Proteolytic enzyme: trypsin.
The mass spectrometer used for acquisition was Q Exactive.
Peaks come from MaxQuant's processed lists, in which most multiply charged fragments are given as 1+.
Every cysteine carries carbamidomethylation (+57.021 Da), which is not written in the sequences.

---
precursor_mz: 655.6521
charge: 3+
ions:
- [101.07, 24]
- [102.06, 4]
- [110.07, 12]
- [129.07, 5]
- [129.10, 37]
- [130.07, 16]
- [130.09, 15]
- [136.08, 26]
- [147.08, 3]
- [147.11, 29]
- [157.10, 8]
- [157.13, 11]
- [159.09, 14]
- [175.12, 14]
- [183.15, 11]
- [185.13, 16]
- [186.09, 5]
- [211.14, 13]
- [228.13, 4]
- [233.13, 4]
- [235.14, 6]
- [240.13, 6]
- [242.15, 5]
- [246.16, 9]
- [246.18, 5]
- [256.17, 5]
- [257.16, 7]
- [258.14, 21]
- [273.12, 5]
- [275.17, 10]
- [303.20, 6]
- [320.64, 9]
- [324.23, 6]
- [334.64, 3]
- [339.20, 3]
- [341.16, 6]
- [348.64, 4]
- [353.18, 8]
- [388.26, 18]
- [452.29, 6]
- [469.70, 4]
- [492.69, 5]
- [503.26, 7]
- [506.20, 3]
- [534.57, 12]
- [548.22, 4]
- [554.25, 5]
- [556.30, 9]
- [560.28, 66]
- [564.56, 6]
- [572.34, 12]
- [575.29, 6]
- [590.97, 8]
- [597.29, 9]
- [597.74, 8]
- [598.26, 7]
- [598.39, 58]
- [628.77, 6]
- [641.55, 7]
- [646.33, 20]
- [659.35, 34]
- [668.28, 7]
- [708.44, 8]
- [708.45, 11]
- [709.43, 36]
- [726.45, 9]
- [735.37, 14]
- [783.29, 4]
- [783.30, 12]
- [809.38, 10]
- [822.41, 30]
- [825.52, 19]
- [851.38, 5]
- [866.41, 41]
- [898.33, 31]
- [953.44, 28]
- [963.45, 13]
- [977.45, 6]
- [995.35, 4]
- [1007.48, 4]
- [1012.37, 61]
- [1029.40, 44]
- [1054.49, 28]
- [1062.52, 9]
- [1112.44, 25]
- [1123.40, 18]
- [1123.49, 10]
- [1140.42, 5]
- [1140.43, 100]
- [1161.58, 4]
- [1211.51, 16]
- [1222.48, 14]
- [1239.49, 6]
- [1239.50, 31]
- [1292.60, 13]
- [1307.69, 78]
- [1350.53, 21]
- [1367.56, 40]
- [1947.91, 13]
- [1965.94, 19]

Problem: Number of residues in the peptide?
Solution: Number of residues: 17.

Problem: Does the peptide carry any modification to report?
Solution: Negative.

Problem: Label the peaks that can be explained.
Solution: y1+ +K = 147.11, y2+ +Q = 275.17, y3+ +L = 388.26, y5+ +PI = 598.39, y6+ +Q = 726.45, y7+ +V = 825.52, b6+ = 668.28, b6++ = 334.64, b7+ +D = 783.30, b8+ +D = 898.33, b9+ +N = 1012.37, b10+ +Q = 1140.43, b11+ +V = 1239.50, b12+ +Q = 1367.56, y1-H2O+ = 129.10, y1-NH3+ = 130.09, y2-H2O+ = 257.16, y2-NH3+ = 258.14, y6-NH3+ = 709.43, b9-NH3+ = 995.35, b10-NH3+ = 1123.40, b11-NH3+ = 1222.48, b12-NH3+ = 1350.53, a10+ = 1112.44, a11+ = 1211.51, internal PIL = 324.23, internal QPI = 339.20, internal QPIL = 452.29, immonium Q = 101.07, immonium H = 110.07

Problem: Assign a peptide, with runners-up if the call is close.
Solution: SDDRGHDDNQVQPILQK - very high

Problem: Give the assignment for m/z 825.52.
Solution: You are looking at y7+ at m/z 825.52, which corresponds to the last 7 residues (VQPILQK), charge 1+.

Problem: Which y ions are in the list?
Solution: y1, y2, y3, y5, y6 and y7.

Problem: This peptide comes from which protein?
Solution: Intraflagellar transport protein 140 (Tb10.61.2260, Q388F5), residues 1131 to 1147.

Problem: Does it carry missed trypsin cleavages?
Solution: 1 (after R4).